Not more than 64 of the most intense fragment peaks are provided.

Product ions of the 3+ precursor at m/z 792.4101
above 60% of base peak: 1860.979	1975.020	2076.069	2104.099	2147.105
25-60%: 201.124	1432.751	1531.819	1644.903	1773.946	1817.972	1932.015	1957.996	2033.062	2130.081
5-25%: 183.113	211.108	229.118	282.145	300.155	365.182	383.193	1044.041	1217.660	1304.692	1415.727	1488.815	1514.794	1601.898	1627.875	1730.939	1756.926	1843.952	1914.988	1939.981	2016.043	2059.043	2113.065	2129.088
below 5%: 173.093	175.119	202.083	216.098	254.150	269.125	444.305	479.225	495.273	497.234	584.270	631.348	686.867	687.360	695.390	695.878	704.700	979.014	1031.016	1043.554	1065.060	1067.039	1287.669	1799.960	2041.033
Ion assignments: {"175.119": "y1", "444.305": "y3", "495.273": "y8(2+)", "1217.660": "y10", "1304.692": "y11", "1432.751": "y12", "1531.819": "y13", "1644.903": "y14", "1773.946": "y15", "1860.979": "y16", "1975.020": "y17", "2076.069": "y18", "2147.105": "y19", "229.118": "b2", "300.155": "b3", "1287.669": "y11-NH3", "1415.727": "y12-NH3", "1514.794": "y13-NH3", "1627.875": "y14-NH3", "1756.926": "y15-NH3", "1843.952": "y16-NH3", "1957.996": "y17-NH3", "979.014": "y17-H2O(2+)", "2059.043": "y18-NH3", "2129.088": "y19-H2O", "2130.081": "y19-NH3", "1065.060": "y19-H2O(2+)", "211.108": "b2-H2O", "282.145": "b3-H2O", "383.193": "b4-H2O", "497.234": "b5-H2O", "584.270": "b6-H2O", "201.124": "a2", "173.093": "internal-AT", "202.083": "internal-NS", "216.098": "internal-TN"}
Candidates, best first:
* EVATNSELVQSGK(carb)SEISELRR	uncertain

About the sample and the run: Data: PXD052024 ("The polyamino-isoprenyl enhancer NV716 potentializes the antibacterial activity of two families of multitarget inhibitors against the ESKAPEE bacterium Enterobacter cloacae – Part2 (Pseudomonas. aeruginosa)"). Sample source (organism): Pseudomonas aeruginosa BWHPSA046. Sample details: strain: PAO1; material: total cell lysate; extract: streptavidin enrichment of desthiobiotin-clicked proteins. Digestion enzyme: trypsin. MS/MS acquired on Q Exactive Plus. These are deconvoluted peaks, so an ion of higher charge, the precursor included, can appear at its 1+ m/z.